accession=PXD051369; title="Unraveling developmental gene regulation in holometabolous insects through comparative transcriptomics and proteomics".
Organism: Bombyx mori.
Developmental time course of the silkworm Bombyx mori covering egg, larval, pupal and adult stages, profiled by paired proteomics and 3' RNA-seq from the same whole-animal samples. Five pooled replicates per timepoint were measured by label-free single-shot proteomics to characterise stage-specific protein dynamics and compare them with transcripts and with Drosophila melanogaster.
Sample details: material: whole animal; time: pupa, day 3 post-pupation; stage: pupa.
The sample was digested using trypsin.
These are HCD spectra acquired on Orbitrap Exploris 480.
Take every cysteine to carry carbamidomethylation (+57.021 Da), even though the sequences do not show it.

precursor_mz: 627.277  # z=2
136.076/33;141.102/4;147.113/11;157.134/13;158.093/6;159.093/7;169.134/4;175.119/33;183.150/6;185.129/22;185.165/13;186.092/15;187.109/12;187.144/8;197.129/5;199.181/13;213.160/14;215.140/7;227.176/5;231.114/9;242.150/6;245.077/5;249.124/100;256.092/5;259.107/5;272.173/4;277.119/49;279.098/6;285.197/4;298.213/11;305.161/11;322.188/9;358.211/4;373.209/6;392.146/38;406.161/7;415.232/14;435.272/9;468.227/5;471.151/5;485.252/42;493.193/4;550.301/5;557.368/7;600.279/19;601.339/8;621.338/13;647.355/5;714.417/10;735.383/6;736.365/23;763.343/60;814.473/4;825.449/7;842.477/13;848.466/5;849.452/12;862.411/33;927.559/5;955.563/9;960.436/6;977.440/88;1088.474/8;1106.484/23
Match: FEDVYDYFR (prob. 99%)
Modified residues: none | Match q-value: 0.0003 | Taxon: Bombyx mori | Observed mass: 1252.539 Da
Ions assigned: Y immonium (136.076), y1-NH3 (158.093), y1 (175.119), int ED (245.077), a2 (249.124), b2-H2O (259.107), b2 (277.119), int YD (279.098), y2-NH3 (305.161), y2 (322.188), b3 (392.146), y3-NH3 (468.227), y3 (485.252), int DVYD (493.193), y4 (600.279), y5 (763.343), y6 (862.411), y7 (977.440), y8-H2O (1088.474), y8 (1106.484)